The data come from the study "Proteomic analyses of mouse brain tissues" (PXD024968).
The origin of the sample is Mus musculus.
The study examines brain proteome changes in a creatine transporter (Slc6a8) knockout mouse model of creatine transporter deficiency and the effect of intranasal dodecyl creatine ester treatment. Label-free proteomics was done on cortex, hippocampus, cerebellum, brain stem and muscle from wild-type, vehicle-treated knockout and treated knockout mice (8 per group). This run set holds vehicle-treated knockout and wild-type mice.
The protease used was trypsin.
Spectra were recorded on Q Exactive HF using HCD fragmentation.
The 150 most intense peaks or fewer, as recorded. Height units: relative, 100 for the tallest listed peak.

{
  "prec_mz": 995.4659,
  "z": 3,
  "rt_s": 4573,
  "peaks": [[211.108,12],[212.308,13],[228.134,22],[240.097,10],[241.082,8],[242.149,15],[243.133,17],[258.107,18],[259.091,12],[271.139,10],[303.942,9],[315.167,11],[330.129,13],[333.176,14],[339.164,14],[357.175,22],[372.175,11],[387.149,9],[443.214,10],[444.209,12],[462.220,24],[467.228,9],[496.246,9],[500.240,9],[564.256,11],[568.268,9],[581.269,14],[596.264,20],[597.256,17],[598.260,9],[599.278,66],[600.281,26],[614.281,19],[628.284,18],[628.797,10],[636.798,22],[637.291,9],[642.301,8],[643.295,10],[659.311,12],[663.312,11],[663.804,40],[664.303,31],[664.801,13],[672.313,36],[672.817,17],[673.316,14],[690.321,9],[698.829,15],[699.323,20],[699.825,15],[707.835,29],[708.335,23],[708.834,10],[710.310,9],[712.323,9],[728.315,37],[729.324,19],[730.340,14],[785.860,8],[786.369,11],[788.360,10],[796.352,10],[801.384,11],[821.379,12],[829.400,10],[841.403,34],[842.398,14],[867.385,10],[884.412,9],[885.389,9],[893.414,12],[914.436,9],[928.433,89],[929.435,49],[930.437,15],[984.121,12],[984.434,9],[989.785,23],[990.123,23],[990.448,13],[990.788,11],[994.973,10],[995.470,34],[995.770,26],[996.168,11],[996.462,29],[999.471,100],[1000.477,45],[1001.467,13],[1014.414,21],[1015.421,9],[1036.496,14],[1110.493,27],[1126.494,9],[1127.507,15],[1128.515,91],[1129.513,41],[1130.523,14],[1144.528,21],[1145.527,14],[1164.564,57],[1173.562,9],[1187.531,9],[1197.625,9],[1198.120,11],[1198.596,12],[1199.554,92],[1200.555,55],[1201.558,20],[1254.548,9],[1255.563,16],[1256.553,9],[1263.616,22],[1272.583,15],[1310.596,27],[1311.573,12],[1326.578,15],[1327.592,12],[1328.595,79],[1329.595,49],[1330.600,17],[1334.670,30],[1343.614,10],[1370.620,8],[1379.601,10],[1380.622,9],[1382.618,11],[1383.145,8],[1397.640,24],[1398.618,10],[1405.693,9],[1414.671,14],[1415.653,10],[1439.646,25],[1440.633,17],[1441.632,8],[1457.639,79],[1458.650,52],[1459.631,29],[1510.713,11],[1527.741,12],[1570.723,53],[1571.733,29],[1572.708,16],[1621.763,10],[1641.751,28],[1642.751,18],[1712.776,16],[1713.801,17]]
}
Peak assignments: 333.176 = y3 | 462.220 = y4 | 599.278 = y5 | 728.315 = y6 | 841.403 = y7 | 928.433 = y8 | 999.471 = y9 | 500.240 = y9 2+ | 1128.515 = y10 | 1199.554 = y11 | 1328.595 = y12 | 1457.639 = y13 | 1570.723 = y14 | 785.860 = y14 2+ | 1641.751 = y15 | 821.379 = y15 2+ | 1712.776 = y16 | 228.134 = b2 | 357.175 = b3 | 614.281 = b5 | 1144.528 = b9 | 1272.583 = b10 | 636.798 = b10 2+ | 1343.614 = b11 | 672.313 = b11 2+ | 1414.671 = b12 | 707.835 = b12 2+ | 1527.741 = b13 | 893.414 = b15 2+ | 315.167 = y3-H2O | 444.209 = y4-H2O | 581.269 = y5-H2O | 710.310 = y6-H2O | 1110.493 = y10-H2O | 1310.596 = y12-H2O | 1311.573 = y12-NH3 | 1439.646 = y13-H2O | 1370.620 = y24-NH3 2+ | 211.108 = b2-NH3 | 339.164 = b3-H2O | 467.228 = b4-H2O | 596.264 = b5-H2O | 597.256 = b5-NH3 | 1014.414 = b8-NH3 | 1127.507 = b9-NH3 | 564.256 = b9-NH3 2+ | 1255.563 = b10-NH3 | 628.284 = b10-NH3 2+ | 1326.578 = b11-NH3 | 663.312 = b11-H2O 2+ | 663.804 = b11-NH3 2+ | 1397.640 = b12-NH3 | 698.829 = b12-H2O 2+ | 699.323 = b12-NH3 2+ | 1510.713 = b13-NH3 | 884.412 = b15-H2O 2+ | 1382.618 = b24-NH3 2+ | 989.785 = prec-NH3 3+ | 240.097 = int EQ-H2O | 241.082 = int EE-H2O | 242.149 = int LQ | 243.133 = int EL | 258.107 = int EQ | 259.091 = int EE | 271.139 = int QAA | 330.129 = int EEA | 372.175 = int LEE | 387.149 = int EQE | 443.214 = int ALEE | 598.260 = b5-NH3 M+1 | 600.281 = y5 M+1 | 664.303 = b11-NH3 2+ M+1 | 664.801 = b11-NH3 2+ M+2 | 672.817 = b11 2+ M+1 | 673.316 = b11 2+ M+2 | 699.825 = b12-NH3 2+ M+1 | 708.335 = b12 2+ M+1 | 708.834 = b12 2+ M+2 | 729.324 = y6 M+1 | 929.435 = y8 M+1 | 930.437 = y8 M+2 | 990.123 = prec-NH3 3+ M+1 | 1000.477 = y9 M+1 | 1015.421 = b8-NH3 M+1 | 1129.513 = y10 M+1 | 1130.523 = y10 M+2 | 1145.527 = b9 M+1 | 1200.555 = y11 M+1 | 1201.558 = y11 M+2 | 1327.592 = b11-NH3 M+1 | 1329.595 = y12 M+1 | 1330.600 = y12 M+2 | 1458.650 = y13 M+1 | 1571.733 = y14 M+1 | 1642.751 = y15 M+1
Best match: QVEQEKC[+57.0215]ELQAALEEAEASLEHEEGK
Match confidence: 50%
Next best: QVEQEKC[+57.0215]EIQAALEEAEASLEHEEGK (prob. 50%)
I/L variants: identical fragment masses.
Observed mass: 2983.376 Da